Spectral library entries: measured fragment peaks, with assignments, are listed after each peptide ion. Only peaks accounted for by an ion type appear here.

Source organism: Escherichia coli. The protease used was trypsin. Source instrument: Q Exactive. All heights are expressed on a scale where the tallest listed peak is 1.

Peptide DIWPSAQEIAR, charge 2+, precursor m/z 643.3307
102.055		0.013 immonium E
157.097		0.024 int. PS-CO
159.091		1.000 immonium W
175.119		0.034 y1
185.092		0.030 int. PS
201.123		0.161 a2
229.117		0.055 b2
246.155		0.011 y2
359.240		0.025 y3
488.284		0.012 y4
616.341		0.023 y5
687.375		0.042 y6
774.413		0.086 y7
871.462		0.455 y8
1057.536		0.046 y9
Est. probability: 99%

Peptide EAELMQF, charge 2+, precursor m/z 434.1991
84.045		0.689 immonium E-H2O
86.097		0.670 immonium L/I
101.071		0.539 immonium Q
102.055		0.160 a1
104.053		0.577 immonium M
120.081		1.000 immonium F
166.086		0.882 y1
173.092		0.064 a2
183.076		0.136 b2-H2O
201.087		0.107 b2
243.134		0.146 int. EL
260.106		0.025 int. MQ
276.133		0.128 y2-H2O
277.118		0.200 y2-NH3
294.142		0.020 y2
312.119		0.201 b3-H2O
314.171		0.062 int. AEL
330.129		0.276 b3
443.213		0.079 b4
Est. probability: 99%